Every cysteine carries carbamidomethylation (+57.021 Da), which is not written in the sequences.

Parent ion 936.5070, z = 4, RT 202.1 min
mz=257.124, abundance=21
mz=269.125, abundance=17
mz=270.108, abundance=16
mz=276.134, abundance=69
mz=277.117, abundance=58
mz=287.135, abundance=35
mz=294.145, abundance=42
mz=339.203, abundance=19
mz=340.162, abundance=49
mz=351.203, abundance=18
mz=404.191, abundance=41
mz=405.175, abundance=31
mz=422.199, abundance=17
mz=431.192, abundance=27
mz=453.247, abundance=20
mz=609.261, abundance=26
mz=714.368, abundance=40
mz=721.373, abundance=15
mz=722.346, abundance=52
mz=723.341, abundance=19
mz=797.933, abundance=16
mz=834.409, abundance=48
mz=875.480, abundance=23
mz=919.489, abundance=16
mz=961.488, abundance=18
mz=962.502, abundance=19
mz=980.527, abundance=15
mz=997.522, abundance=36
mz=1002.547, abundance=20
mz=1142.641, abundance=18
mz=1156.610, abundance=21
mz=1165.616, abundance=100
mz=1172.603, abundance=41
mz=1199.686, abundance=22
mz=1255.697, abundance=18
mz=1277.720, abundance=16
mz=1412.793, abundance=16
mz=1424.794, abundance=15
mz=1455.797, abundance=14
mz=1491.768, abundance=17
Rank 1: QASPQNLGTPGLLHPQTSPLLHSLVGQHILSVQQF
Match confidence: about even
Observed mass: 3741.999 Da
Annotation: b3-H2O at 269.125, b3-NH3 at 270.108, y2-H2O at 276.134, y2-NH3 at 277.117, b3 at 287.135, y2 at 294.145, internal-PQN at 340.162, y3-H2O at 404.191, y3-NH3 at 405.175, y3 at 422.199, internal-PQNL at 453.247, b6-NH3 at 609.261, b7-NH3 at 722.346, y10 at 1156.610, y13 at 1455.797

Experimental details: The sample originates from Homo sapiens. Sample details: strain: OVISE; material: cultured cells; genotype: ARID1A mutant with tet-inducible wild-type ARID1A; treatment: doxycycline (ARID1A induction); dose: 1 µg/ml; time: 96 h; medium: RPMI 1640 with 10% fetal calf serum. The method of fragmentation was HCD.